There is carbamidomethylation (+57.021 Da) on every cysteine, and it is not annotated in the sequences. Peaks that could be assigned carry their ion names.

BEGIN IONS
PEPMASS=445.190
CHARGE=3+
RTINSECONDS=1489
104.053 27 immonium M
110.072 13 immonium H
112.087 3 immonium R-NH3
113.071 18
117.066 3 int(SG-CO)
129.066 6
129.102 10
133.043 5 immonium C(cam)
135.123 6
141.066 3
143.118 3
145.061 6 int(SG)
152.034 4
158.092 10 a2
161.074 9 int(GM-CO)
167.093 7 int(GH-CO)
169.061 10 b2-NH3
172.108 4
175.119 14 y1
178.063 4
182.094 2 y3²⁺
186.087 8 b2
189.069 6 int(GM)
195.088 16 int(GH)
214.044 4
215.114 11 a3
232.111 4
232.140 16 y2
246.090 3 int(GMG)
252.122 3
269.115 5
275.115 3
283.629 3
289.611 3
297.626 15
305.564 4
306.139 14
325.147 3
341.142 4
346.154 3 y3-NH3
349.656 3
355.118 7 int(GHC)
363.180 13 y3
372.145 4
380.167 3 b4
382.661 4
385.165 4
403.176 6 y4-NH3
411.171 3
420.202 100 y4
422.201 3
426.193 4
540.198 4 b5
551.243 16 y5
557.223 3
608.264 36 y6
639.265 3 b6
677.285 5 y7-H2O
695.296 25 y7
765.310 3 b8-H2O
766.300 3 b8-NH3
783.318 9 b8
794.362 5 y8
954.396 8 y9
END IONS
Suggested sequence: GQGHCVSGMGMGR
Assignment confidence: 99%
Matched intensity: 73%
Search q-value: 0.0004
Protein match: Fibrillin-1 (Fbn1, Q61554)
Protein positions: 2684-2696
Cleavage: one end was not made by the enzyme

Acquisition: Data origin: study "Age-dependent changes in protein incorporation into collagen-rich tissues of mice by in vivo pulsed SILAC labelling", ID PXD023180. Species: Mus musculus. The digesting enzyme was trypsin. The experiment used HCD for fragmentation.